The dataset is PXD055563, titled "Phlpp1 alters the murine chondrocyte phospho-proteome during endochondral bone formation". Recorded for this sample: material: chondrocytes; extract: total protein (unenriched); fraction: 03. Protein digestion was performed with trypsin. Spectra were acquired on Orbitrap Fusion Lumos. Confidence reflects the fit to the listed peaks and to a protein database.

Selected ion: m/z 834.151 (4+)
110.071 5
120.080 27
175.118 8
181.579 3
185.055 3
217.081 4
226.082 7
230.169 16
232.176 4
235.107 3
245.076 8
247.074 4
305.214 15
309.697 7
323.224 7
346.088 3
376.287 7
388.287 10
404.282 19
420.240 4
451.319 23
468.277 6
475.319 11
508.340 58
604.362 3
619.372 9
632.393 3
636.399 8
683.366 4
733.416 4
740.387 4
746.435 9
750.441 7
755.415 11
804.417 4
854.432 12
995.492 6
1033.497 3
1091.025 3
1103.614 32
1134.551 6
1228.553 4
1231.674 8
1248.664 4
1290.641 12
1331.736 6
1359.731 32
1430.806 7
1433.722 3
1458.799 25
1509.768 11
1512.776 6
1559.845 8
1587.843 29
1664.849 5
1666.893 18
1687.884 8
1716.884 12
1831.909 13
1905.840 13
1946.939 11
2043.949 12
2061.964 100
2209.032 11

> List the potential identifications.
[TMTpro]-VAPYRPDQQVEEDDDFMDENQGK[TMTpro] 0.99

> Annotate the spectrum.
{"immonium F": 120.08, "int. ED-CO": 217.08, "int. ED": 245.08, "int. MD": 247.07, "intact tag": 305.21, "int. DDD": 346.09, "a1": 376.29, "b1": 404.28, "y1": 451.32, "b2": 475.32, "y2": 508.34, "y3-NH3": 619.37, "y3": 636.40, "y4-NH3": 733.42, "y4": 750.44, "b7": 1103.61, "b8": 1231.67, "a9": 1331.74, "b9": 1359.73, "a10": 1430.81, "b10": 1458.80, "a11": 1559.85, "b11": 1587.84, "b12": 1716.88, "b13": 1831.91, "b14": 1946.94, "b15-H2O": 2043.95, "b15": 2061.96, "b16": 2209.03}